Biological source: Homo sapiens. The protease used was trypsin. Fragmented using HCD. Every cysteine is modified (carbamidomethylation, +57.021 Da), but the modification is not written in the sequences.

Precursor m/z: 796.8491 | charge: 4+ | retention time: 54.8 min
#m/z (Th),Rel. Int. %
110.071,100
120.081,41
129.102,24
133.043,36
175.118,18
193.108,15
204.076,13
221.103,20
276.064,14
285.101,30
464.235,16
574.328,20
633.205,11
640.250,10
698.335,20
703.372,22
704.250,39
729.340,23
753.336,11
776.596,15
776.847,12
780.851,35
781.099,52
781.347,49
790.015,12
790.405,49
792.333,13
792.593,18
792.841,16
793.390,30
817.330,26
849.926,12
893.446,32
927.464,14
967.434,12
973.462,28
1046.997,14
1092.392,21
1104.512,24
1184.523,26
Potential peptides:
- HM(ox)STCALCDFCSLKLEQCHSEASLQR - very high, 99%
Modifications: oxidation on M2 | Formula: C128H206N40O45S5 | Error: +0.3 ppm | Cleavages seen: 16 of 25 | Protein: Acrosin-binding protein (ACRBP, Q8NEB7) | Protein positions: 368-393
Interpreted peaks: 110.07 [immonium H], 781.10 [prec-CH4SO++++ iso1], 790.41 [y7], 781.35 [prec-CH4SO++++ iso2], 120.08 [immonium F], 704.25 [b6], 133.04 [immonium C(cam)], 780.85 [prec-CH4SO++++], 893.45 [y15++], 793.39 [y13++], 285.10 [b2], 973.46 [y16++], 817.33 [b7], 1184.52 [y19++], 1104.51 [y18++], 729.34 [y12++], 703.37 [y6], 1092.39 [b9], 698.34 [y17+++], 574.33 [y5], 221.10 [b2-CH4SO], 792.59 [prec-NH3++++], 175.12 [y1], 792.84 [prec-NH3++++ iso1], 464.24 [y8++], 927.46 [y8], 276.06 [internal-CD], 1047.00 [y17++], 849.93 [y14++], 967.43 [y24+++], 790.02 [y19+++], 633.21 [b5], 753.34 [b7-CH4SO], 640.25 [b6-CH4SO]